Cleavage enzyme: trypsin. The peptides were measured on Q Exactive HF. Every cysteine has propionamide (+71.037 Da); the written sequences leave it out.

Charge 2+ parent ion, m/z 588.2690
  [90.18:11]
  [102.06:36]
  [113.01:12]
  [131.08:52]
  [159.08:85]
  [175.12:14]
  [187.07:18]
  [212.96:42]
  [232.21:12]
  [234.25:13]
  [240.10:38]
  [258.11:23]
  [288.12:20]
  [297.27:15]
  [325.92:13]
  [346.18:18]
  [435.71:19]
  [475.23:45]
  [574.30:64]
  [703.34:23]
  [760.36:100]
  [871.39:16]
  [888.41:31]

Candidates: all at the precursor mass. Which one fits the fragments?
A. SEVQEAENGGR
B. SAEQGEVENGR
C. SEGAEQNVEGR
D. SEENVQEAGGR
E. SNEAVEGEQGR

Select B (SAEQGEVENGR). Per candidate, the matched b and y ions number 1 for A, 9 for B, 2 for C, 1 for D and 1 for E.

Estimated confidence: confident
Labelled peaks:
102.06	E immonium
131.08	a2
159.08	b2
175.12	y1
187.07	int. GE
240.10	int. EQ-H2O
258.11	int. EQ
288.12	b3
346.18	y3
435.71	y8-H2O^2
475.23	y4
574.30	y5
703.34	y6
760.36	y7
871.39	y8-NH3
888.41	y8